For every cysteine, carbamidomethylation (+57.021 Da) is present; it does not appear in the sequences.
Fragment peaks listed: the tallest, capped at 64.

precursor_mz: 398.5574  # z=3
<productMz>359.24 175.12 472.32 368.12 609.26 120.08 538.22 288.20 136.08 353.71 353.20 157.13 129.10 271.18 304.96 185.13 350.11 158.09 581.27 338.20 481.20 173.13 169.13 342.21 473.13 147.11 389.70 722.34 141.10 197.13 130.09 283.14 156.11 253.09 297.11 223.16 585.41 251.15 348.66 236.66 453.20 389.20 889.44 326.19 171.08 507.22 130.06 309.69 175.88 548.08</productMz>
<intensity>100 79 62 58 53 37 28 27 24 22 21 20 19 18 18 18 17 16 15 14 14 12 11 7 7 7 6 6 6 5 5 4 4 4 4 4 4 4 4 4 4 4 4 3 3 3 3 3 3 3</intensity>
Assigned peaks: AL-CO internal at 157.13; y1-NH3 at 158.09; y1 at 175.12; AL internal at 185.13; HI-CO internal at 223.16; y4^2 at 236.66; HI internal at 251.15; DH internal at 253.09; y2-NH3 at 271.18; y2 at 288.20; y3-NH3 at 342.21; b3-H2O at 350.11; y3 at 359.24; b3 at 368.12; a4 at 453.20; y4 at 472.32; b4 at 481.20; b5 at 538.22; a6 at 581.27; y5 at 585.41; b6 at 609.26; b7 at 722.34
Potential peptides:
1) DDHIGALLALR [firm, 99%]
Theoretical neutral mass: 1192.6564 Da; Mass error: -5.1 ppm; Backbone bonds with an ion: 8 of 10; Species: Mus musculus; Order not fixed by the main ion series: D1-H3

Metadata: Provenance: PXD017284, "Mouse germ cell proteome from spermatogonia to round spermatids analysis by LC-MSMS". The sample material stems from Mus musculus. Recorded for this sample: material: male germ cells; fraction: fraction 3. Protein digestion was performed with trypsin. For these measurements the instrument was Q Exactive HF and fragmentation was done by HCD.